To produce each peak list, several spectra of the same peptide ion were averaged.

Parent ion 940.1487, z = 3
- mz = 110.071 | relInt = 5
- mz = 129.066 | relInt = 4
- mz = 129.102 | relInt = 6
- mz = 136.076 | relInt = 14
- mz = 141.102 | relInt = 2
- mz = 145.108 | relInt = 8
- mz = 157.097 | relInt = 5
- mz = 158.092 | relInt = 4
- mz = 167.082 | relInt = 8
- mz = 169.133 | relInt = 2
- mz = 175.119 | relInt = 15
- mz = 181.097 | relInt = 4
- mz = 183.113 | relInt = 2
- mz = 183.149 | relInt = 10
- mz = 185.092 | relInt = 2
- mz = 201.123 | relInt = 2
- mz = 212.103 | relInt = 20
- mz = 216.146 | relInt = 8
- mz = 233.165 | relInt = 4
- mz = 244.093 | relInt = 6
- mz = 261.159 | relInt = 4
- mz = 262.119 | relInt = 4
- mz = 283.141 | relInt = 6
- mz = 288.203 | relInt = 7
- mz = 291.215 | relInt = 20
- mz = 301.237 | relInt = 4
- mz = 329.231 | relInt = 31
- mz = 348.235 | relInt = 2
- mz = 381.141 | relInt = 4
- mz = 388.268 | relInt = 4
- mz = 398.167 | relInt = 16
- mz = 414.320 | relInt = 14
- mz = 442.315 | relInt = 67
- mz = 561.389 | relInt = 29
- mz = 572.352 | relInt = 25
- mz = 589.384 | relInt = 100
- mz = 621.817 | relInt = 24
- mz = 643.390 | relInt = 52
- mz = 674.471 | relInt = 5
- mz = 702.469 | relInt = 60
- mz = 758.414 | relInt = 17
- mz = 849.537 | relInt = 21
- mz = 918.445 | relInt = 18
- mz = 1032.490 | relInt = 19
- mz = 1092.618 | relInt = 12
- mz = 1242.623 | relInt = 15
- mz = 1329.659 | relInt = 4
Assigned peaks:
m/z 175.12: y1+
m/z 288.20: y2+
m/z 572.35: y5+
m/z 643.39: y6+
m/z 758.41: y7+
m/z 918.45: y8+
m/z 1032.49: y9+
m/z 1242.62: y11+
m/z 621.82: y11++
m/z 1329.66: y12+
m/z 216.15: b1+
m/z 329.23: b2+
m/z 442.32: b3+
m/z 589.38: b4+
m/z 702.47: b5+
m/z 849.54: b6+
m/z 1092.62: b8+
m/z 158.09: y1-NH3+
m/z 301.24: a2+
m/z 414.32: a3+
m/z 561.39: a4+
m/z 674.47: a5+
m/z 129.07: internal-AG
m/z 157.10: internal-SP-CO
m/z 167.08: internal-SP-H2O
m/z 185.09: internal-SP
m/z 212.10: internal-PN
m/z 233.17: internal-LF-CO
m/z 244.09: internal-NE
m/z 261.16: internal-LF
m/z 262.12: internal-FN
m/z 283.14: internal-PNA
m/z 398.17: internal-PNAD
m/z 145.11: tag ion
Proposed sequence: [iTRAQ4plex]-AILFLFNEPNADSPLNC[Carbamidomethyl]DAGNLIR, 0.99
Modifications: an iTRAQ 4-plex tag on the N-terminus and carbamidomethylation on C17
Bond coverage: 16 of 23

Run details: The sample analysed here came from Plasmodium falciparum. The experiment used HCD for fragmentation.